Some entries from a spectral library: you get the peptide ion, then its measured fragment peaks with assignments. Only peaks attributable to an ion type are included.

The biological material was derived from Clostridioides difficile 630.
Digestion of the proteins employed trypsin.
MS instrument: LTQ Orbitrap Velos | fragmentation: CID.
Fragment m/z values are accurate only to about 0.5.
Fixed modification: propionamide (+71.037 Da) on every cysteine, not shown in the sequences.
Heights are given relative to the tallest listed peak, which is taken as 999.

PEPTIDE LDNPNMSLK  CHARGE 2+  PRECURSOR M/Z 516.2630
201.08 90 <a2+>, 229.05 299 <b2+>, 343.17 213 <b3+>, 345.22 59 <y6++>, 347.26 84 <y3+>,
402.28 522 <y7++>, 507.45 656 <p-H2O++>, 592.36 65 <y5+>, 685.37 51 <b6+>, 689.39 966 <y6+>,
690.41 178 <y6+ isotope>, 803.46 999 <y7+>, 804.45 255 <y7+ isotope>, 885.41 73 <b8+>, 918.43 197 <y8+>,
919.45 48 <y8+ isotope>
Est. probability: 99%

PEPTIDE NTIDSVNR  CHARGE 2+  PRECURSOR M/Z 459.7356
188.06 25 <a2+>, 216.05 66 <b2+>, 289.15 17 <y2+>, 311.20 26 <b3-H2O+>, 329.16 46 <b3+>,
444.24 14 <b4+>, 450.98 999 <p-H2O++>, 451.69 88 <p-NH3++>, 475.29 23 <y4+>, 590.33 196 <y5+>,
591.33 51 <y5+ isotope>, 686.37 21 <y6-NH3+>, 703.41 210 <y6+>, 704.41 75 <y6+ isotope>
Est. probability: 99%

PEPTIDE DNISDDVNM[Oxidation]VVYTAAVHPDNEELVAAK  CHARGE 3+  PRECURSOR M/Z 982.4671
782.82 48 <y15++>, 864.59 117 <y16++>, 906.29 307 <y25+++>, 913.92 50 <y17++>, 963.68 103 <y18++>,
970.46 94 <y9-H2O+ or b18-H2O++>, 1037.28 88 <y19++ or b19++>, 1085.60 87 <y10+>, 1086.66 48 <y10+ isotope>, 1094.38 603 <y20++ or b20++>,
1119.46 27 <b10+>, 1143.90 178 <y21++>, 1201.01 97 <y22++>, 1218.46 26 <b11+>, 1222.58 35 <y11+>,
1258.87 374 <y23++>, 1293.40 120 <y24-H2O++>, 1302.42 999 <y24++>, 1358.93 30 <y25++>
Est. probability: 99%

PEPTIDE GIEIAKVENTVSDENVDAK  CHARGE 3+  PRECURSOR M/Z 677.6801
333.21 32 <y3+>, 484.37 34 <b5+>, 519.49 104 <b10-H2O++>, 528.49 142 <b10++>, 546.34 67 <y5+>,
569.03 439 <b11-H2O++>, 578.01 221 <b11++>, 596.32 66 <y11++>, 612.52 84 <b6+>, 621.57 74 <b12++>,
743.54 50 <b14++>, 774.60 37 <y14++>, 790.45 111 <y7+>, 791.46 41 <y7+ isotope>, 809.85 80 <y15++>,
840.59 72 <b8+>, 850.10 178 <b16++>, 859.53 44 <y8-H2O+>, 866.72 133 <y16++>, 877.43 999 <y8+>,
878.43 400 <y8+ isotope>, 907.58 131 <b17++>, 922.23 140 <y17-H2O++>, 930.87 161 <y17++>, 976.65 62 <y9+>,
1037.62 55 <b10-H2O+>, 1055.70 127 <b10+>, 1154.76 59 <b11+>
Est. probability: 99%